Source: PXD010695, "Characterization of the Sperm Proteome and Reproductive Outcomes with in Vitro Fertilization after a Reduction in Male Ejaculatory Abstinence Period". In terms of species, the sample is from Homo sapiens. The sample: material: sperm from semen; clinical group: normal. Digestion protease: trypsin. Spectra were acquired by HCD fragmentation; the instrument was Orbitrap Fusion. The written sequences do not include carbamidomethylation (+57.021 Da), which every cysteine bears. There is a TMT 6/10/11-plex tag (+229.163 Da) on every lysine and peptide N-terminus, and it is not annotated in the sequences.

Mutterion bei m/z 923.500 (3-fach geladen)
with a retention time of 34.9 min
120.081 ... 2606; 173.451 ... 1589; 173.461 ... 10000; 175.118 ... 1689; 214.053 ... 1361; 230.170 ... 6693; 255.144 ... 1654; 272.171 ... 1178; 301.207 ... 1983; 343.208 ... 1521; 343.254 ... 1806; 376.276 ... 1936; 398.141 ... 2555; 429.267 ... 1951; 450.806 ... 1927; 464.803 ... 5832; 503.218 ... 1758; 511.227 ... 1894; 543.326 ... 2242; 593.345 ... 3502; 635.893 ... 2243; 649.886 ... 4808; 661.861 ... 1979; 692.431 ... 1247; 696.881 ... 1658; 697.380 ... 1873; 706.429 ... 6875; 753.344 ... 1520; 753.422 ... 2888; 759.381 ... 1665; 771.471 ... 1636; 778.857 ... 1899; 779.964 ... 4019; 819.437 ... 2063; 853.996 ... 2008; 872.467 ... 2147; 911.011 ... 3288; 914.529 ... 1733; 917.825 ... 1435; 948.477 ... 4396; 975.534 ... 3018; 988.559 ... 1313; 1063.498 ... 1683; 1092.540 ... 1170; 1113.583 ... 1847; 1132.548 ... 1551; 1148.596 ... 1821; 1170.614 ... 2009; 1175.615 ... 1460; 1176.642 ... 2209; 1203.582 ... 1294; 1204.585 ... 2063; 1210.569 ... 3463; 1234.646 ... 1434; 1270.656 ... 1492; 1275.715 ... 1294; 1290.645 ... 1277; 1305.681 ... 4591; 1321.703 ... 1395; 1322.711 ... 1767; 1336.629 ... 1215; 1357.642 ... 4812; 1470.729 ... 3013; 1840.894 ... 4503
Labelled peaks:
mz,ion
706.429,b9++
230.170,whole tag
464.803,b5++
1357.642,y11+
649.886,b8++
1840.894,y15+
948.477,y8+
779.964,b10++
593.345,b7++
1210.569,y10+
911.011,b12++
975.534,b13++
1470.729,y12+
120.081,immonium F
543.326,y5+
819.437,y7+
1170.614,y18++
301.207,b1+
429.267,b2+
1113.583,b15++
1148.596,b16-NH3++
175.118,y1+
1063.498,y9+
255.144,y2-NH3+
343.208,y3+
917.825,prec-NH3+++
1234.646,y19++
272.171,y2+
Interpretation: AQAAKPCILFFDEFESIAPR
P(correct): 99%
Chemical formula: C122[13C]8H200N28[15N]2O34S | Theoretical neutral mass: 2767.4773 Da | Share of listed intensity explained: 54% | Protein: Peroxisomal ATPase PEX1 (PEX1, O43933) | Position in protein: 929-948 | Species: Homo sapiens | Precursor neutral mass: 2767.478 Da | Stretches of unproven order: A3-K5, P6-C7, F14-E15, S16-I17